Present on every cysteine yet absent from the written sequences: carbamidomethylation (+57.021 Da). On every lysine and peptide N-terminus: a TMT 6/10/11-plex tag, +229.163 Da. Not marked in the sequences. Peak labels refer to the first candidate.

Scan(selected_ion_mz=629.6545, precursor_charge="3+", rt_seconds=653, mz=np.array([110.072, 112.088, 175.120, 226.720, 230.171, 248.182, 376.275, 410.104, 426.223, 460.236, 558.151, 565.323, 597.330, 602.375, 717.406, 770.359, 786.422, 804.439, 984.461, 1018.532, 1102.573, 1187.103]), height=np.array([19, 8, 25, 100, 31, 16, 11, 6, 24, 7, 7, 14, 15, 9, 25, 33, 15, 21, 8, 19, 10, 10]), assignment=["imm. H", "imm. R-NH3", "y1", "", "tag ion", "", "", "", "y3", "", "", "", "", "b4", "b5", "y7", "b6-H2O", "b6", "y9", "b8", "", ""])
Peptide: LGTTDSVDVGTADHNR
Chance of being right: 0.99
Modifications: only the fixed ones | Monoisotopic mass: 1885.9333 Da | Mass error: +4.4 ppm | Matched intensity: 55% | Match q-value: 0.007

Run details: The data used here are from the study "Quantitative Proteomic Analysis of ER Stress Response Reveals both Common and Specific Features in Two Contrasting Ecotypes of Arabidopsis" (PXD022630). This sample is of Arabidopsis thaliana origin. Recorded for this sample: material: whole seedlings. Protein cleavage by trypsin. Which instrument and fragmentation? Q Exactive and HCD.